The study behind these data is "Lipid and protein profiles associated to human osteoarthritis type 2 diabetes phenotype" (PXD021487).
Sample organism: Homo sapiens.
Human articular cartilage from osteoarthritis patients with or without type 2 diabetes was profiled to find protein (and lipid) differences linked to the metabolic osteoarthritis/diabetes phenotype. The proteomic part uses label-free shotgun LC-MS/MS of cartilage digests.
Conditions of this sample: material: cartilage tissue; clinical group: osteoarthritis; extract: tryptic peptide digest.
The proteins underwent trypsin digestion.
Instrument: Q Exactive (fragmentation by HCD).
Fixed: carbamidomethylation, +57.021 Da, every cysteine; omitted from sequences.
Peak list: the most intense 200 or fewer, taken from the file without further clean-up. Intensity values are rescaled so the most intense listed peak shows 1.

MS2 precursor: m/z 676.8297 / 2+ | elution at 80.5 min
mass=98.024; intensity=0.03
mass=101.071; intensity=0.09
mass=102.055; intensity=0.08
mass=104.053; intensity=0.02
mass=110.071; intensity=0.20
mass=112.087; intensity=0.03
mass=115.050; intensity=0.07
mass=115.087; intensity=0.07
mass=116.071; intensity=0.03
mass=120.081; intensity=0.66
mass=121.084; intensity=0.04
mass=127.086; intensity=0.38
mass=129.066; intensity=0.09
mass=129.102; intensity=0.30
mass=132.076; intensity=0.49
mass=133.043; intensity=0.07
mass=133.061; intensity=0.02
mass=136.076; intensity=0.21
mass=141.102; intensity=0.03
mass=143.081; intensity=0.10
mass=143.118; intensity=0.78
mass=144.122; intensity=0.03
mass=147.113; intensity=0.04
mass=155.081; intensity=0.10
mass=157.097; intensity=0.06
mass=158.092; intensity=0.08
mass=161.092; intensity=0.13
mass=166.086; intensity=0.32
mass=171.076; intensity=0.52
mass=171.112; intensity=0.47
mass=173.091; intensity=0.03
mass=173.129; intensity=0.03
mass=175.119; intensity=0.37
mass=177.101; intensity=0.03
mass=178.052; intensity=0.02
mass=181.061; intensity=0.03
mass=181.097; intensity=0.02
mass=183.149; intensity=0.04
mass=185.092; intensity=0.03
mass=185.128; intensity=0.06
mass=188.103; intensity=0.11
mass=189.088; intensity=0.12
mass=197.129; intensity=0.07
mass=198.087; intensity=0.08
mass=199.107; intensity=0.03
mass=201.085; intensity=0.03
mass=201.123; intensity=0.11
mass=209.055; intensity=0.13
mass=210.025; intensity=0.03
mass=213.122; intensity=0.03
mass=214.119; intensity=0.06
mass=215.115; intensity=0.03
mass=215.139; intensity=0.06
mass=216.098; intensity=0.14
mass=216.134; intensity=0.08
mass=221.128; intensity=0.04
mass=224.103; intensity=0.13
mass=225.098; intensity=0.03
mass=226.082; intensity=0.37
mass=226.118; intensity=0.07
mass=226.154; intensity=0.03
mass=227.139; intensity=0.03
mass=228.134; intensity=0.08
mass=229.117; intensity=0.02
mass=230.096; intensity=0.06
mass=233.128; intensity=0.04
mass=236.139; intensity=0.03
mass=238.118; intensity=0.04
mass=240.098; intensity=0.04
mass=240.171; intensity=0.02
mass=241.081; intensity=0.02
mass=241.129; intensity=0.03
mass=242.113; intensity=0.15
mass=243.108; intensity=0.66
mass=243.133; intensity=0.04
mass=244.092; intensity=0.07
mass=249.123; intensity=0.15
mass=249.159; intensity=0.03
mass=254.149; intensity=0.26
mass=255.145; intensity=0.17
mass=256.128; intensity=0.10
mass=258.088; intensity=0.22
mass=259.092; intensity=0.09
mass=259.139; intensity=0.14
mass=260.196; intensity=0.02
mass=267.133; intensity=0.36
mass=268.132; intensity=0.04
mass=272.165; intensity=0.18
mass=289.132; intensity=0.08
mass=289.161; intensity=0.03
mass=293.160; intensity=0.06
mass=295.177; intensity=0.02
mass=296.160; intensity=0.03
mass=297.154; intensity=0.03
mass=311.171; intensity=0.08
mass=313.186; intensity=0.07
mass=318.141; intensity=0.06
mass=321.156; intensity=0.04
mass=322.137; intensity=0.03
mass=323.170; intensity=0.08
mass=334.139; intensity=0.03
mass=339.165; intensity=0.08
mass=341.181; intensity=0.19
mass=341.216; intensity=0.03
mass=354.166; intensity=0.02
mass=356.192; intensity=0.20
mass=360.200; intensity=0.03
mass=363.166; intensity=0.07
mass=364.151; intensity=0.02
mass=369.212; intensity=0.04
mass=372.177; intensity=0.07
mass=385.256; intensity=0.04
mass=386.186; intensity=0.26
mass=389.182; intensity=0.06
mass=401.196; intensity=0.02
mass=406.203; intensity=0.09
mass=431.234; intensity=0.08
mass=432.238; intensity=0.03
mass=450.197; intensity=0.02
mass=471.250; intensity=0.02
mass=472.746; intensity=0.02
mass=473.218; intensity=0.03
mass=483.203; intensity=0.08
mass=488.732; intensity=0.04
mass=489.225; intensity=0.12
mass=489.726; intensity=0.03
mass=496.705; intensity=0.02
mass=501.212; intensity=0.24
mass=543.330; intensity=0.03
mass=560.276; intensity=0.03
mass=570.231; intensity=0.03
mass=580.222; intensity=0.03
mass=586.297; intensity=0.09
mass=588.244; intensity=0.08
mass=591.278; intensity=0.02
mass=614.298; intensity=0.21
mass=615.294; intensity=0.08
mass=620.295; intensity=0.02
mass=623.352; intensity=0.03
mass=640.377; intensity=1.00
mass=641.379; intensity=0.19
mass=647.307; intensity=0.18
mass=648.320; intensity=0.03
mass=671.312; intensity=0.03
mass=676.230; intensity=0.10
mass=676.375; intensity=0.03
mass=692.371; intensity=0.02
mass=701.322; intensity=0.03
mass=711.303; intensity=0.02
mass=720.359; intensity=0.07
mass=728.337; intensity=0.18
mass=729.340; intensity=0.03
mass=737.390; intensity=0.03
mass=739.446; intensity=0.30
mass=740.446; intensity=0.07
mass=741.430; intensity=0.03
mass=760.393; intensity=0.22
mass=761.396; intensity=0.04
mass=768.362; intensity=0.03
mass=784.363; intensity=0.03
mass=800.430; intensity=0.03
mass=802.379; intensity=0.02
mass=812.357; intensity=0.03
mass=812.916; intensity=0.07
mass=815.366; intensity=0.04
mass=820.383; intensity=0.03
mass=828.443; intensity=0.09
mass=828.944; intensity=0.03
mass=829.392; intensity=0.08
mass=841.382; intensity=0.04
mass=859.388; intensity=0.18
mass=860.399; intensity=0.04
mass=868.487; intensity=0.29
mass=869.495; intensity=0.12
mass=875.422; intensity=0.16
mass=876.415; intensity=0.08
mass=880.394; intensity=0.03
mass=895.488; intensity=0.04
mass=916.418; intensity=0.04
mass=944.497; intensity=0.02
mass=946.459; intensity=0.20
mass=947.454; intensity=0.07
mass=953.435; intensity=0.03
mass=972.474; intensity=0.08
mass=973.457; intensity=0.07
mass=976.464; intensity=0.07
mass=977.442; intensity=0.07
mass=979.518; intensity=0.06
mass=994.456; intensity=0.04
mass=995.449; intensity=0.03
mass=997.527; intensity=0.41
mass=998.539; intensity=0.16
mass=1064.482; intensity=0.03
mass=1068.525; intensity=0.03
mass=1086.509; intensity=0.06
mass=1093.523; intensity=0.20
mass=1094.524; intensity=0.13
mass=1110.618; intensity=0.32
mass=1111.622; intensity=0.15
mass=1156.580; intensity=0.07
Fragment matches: 120.08 imm F, 121.08 imm F+i, 133.04 imm C(cam), 143.12 a2, 144.12 a2+i, 166.09 y1, 171.11 b2, 249.12 y2-H2O, 254.15 b3-H2O, 267.13 y2, 272.17 b3, 341.18 b4-H2O, 363.17 y3-H2O, 364.15 y3-NH3, 386.19 PCK internal, 473.22 SPCK internal, 488.73 y8-H2O^2, 489.23 y8-NH3^2, 489.73 y8-NH3^2+i, 501.21 PCKD internal, 591.28 y5-H2O, 648.32 y11^2, 720.36 y6-NH3, 728.34 PCKDIN internal, 729.34 PCKDIN internal+i, 737.39 y6, 841.38 b8-H2O, 859.39 b8, 860.40 b8+i, 880.39 y7-NH3, 972.47 b9, 976.46 y8-H2O, 977.44 y8-NH3, 994.46 y8, 1064.48 y9-NH3, 1068.53 b10-H2O, 1086.51 b10
Match: GLTSPCKDINTF (99%)
Elemental formula: C58H93N15O20S
Monoisotopic mass: 1351.6442 Da
Share of listed intensity explained: 26%
Bond coverage: 9 of 11
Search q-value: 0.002
Protein match: Angiogenin (ANG, P03950)
Protein's organism: Homo sapiens
Measured neutral mass: 1351.645 Da